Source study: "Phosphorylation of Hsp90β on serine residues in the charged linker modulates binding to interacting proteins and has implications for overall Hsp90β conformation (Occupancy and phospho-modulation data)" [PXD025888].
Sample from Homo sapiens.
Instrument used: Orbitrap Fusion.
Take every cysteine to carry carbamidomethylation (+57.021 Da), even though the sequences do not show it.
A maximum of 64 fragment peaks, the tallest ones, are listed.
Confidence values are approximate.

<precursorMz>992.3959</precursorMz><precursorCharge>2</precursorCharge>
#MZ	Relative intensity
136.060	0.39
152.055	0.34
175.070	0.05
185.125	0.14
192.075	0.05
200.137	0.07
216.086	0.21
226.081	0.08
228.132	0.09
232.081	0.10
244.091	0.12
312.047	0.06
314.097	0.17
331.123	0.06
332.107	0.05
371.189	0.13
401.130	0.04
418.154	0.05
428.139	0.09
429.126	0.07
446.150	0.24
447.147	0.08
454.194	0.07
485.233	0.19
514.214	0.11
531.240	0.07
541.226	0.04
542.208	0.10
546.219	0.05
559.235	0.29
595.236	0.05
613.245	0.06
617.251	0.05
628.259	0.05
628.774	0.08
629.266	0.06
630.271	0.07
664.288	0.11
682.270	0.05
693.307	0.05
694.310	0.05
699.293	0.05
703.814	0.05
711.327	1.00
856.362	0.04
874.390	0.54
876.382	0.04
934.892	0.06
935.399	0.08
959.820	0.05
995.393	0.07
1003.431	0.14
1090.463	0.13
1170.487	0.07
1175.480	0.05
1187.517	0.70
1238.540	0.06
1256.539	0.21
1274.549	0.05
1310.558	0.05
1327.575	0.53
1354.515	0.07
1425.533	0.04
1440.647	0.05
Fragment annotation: 185.125 = y(1) | 371.189 = y(3) | 485.233 = y(4) | 711.327 = y(6) | 874.390 = y(7) | 1003.431 = y(8) | 1090.463 = y(9) | 1187.517 = y(10) | 1354.515 = y(11) | 332.107 = b(3) | 446.150 = b(4) | 559.235 = b(5) | 630.271 = b(6) | 1170.487 = y(10)-NH3 | 1256.539 = y(11)-H3PO4 | 628.774 = y(11)-H3PO4(2+) | 1327.575 = y(12)-H3PO4 | 664.288 = y(12)-H3PO4(2+) | 1440.647 = y(13)-H3PO4 | 314.097 = b(3)-H2O | 428.139 = b(4)-H2O | 429.126 = b(4)-NH3 | 541.226 = b(5)-H2O | 542.208 = b(5)-NH3 | 613.245 = b(6)-NH3 | 699.293 = b(7)-H3PO4 | 1175.480 = b(11)-H3PO4 | 175.070 = a(2) | 418.154 = a(4) | 531.240 = a(5) | 200.137 = internal-NL-CO | 226.081 = internal-EN-H2O | 228.132 = internal-NL | 244.091 = internal-EN | 331.123 = internal-SEN | 447.147 = b(4)+i | 629.266 = y(11)-H3PO4(2+)+i
Peptide candidates:
- DSENLAS(ph)PSEYPENGER(+10): secure
Modified residues: phosphorylation on S7 and a heavy SILAC label on R17; Elemental formula: C71[13C]6H117N18[15N]4O37P; Monoisotopic mass: 1982.7770 Da; Organism: Homo sapiens; Precursor neutral mass: 1982.777 Da